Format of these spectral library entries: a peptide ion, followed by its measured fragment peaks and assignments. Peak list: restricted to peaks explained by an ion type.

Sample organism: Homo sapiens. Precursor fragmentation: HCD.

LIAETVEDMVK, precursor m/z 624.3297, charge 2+
129.1021 7.8 (y1-H2O) / 130.0862 3.1 (y1-NH3) / 147.1126 7.2 (y1) / 173.0919 6.7 (internal-AE-CO) / 173.1284 6.6 (internal-TV-CO)
185.1284 4.0 (internal-IA) / 199.1805 96.0 (a2) / 201.0868 6.7 (internal-AE) / 201.1232 6.0 (internal-TV) / 227.1752 40.8 (b2)
229.1545 67.9 (y2-NH3) / 246.1813 2.6 (y2) / 298.2118 8.8 (b3) / 377.2202 8.6 (y3) / 445.1922 3.5 (internal-TVED)
492.2505 11.8 (y4) / 621.2930 12.4 (y5) / 720.3589 11.7 (y6) / 821.4066 28.0 (y7) / 932.4427 2.8 (y8-H2O)
950.4497 22.1 (y8) / 1003.4684 2.6 (y9-H2O) / 1021.4860 100.0 (y9) / 1134.5684 2.9 (y10)
Certainty: secure

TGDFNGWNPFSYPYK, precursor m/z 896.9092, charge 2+
120.0824 26.5 (imm. F) / 129.1037 13.7 (y1-H2O) / 130.0876 7.5 (y1-NH3) / 136.0773 16.1 (imm. Y) / 147.1146 26.0 (y1)
159.0781 12.5 (b2) / 159.0932 7.5 (imm. W) / 233.1311 16.7 (internal-YP-CO) / 235.1098 10.8 (internal-FS) / 256.0958 7.2 (b3-H2O)
261.1257 18.9 (internal-YP) / 262.1221 7.2 (internal-FN) / 274.1064 67.0 (b3) / 310.1795 15.1 (y2) / 393.1828 10.6 (a4)
407.2333 100.0 (y3) / 421.1755 5.9 (b4) / 517.2081 6.9 (b5-H2O) / 518.1931 12.6 (b5-NH3) / 570.2982 29.4 (y4)
574.2372 6.3 (b6-H2O) / 575.2149 21.6 (b6-NH3) / 592.2484 9.0 (b6) / 657.3312 20.6 (y5) / 761.3000 7.3 (b7-NH3)
804.3994 9.0 (y6) / 875.3438 6.7 (b8-NH3) / 888.3990 6.2 (p-NH3²⁺) / 901.4568 86.5 (y7) / 998.4711 5.9 (y8-NH3)
1015.5014 47.2 (y8) / 1201.5864 21.4 (y9) / 1258.5991 34.6 (y10) / 1372.6512 20.6 (y11)
Certainty: secure

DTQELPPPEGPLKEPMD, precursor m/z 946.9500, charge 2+
199.0716 6.0 (b2-H2O) / 201.1067 4.1 (internal-PM-CO) / 217.0829 4.5 (b2) / 229.1011 7.1 (internal-PM) / 230.1145 6.2 (internal-TQ)
258.1098 18.3 (internal-QE) / 265.0864 4.6 (y2) / 327.1314 12.6 (b3-H2O) / 345.1419 10.4 (b3) / 359.1583 3.8 (internal-TQE)
362.1392 20.3 (y3) / 371.1937 9.5 (internal-QEL) / 421.2114 6.0 (internal-PPPE) / 446.1909 5.6 (a4) / 457.1585 4.1 (b4-NH3)
474.1856 54.6 (b4) / 491.1864 1.6 (y4) / 556.7704 3.2 (y10²⁺) / 559.2764 3.7 (a5) / 569.2606 7.8 (b5-H2O)
570.2454 4.7 (b5-NH3) / 587.2701 15.1 (b5) / 605.2984 8.7 (y11²⁺) / 619.2817 3.6 (y5) / 653.8239 47.9 (y12²⁺)
684.3237 3.6 (b6) / 886.4348 7.2 (y8) / 1112.5355 11.3 (y10) / 1209.5873 20.2 (y11) / 1288.6388 3.2 (y12-H2O)
1306.6423 100.0 (y12) / 1419.7208 3.1 (y13) / 1531.7792 10.0 (b14)
Certainty: probable